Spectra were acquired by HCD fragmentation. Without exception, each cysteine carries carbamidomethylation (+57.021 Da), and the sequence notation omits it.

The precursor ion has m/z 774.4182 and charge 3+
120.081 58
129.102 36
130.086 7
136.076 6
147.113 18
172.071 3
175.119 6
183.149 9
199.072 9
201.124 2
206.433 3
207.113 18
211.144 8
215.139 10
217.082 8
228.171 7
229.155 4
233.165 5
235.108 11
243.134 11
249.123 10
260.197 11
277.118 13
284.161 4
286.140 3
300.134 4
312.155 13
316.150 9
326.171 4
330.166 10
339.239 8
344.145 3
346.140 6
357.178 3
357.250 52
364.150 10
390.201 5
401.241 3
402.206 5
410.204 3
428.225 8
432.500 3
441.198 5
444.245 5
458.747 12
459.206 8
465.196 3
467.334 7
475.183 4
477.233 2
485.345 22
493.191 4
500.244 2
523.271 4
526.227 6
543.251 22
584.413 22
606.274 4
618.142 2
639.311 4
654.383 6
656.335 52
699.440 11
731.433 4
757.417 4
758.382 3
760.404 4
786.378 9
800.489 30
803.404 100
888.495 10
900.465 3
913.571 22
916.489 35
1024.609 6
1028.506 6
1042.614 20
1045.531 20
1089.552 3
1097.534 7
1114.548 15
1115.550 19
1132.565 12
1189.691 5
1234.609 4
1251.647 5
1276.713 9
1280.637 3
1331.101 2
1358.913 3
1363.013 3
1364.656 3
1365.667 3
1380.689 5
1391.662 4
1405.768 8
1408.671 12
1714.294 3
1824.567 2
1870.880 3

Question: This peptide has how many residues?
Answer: It contains 19 residues.

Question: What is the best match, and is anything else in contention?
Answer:
1) (+43.01)-RLDDLFLESFEITDVKPLK (prob. 99%)

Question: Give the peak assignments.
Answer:
* 120.081 = imm F
* 129.102 = y1-H2O
* 130.086 = y1-NH3
* 147.113 = y1
* 183.149 = internal PL-CO
* 199.072 = internal ES-H2O
* 207.113 = internal SF-CO
* 211.144 = internal PL
* 215.139 = internal IT
* 217.082 = internal ES
* 228.171 = internal VK
* 235.108 = internal SF
* 243.134 = internal LE
* 249.123 = internal FE-CO
* 260.197 = y2
* 277.118 = internal FE
* 312.155 = internal LES-H2O
* 316.150 = internal TDV
* 330.166 = internal LES
* 339.239 = y3-H2O
* 344.145 = internal LDD
* 346.140 = internal ESF-H2O
* 357.250 = y3
* 364.150 = internal ESF
* 390.201 = internal FLE
* 402.206 = b6(2+)
* 428.225 = b3
* 444.245 = internal TDVK
* 458.747 = b7(2+)
* 459.206 = internal EITD
* 467.334 = y4-H2O
* 477.233 = internal FLES
* 485.345 = y4
* 493.191 = internal ESFE
* 523.271 = b8(2+)
* 526.227 = b4-NH3
* 543.251 = b4
* 584.413 = y5
* 639.311 = b5-NH3
* 656.335 = b5
* 699.440 = y6
* 786.378 = b6-NH3
* 800.489 = y7
* 803.404 = b6
* 888.495 = a7
* 913.571 = y8
* 916.489 = b7
* 1024.609 = y9-H2O
* 1028.506 = b8-NH3
* 1042.614 = y9
* 1045.531 = b8
* 1114.548 = b9-H2O
* 1115.550 = b9-H2O iso1
* 1132.565 = b9
* 1189.691 = y10
* 1276.713 = y11
* 1405.768 = y12
* 1408.671 = b11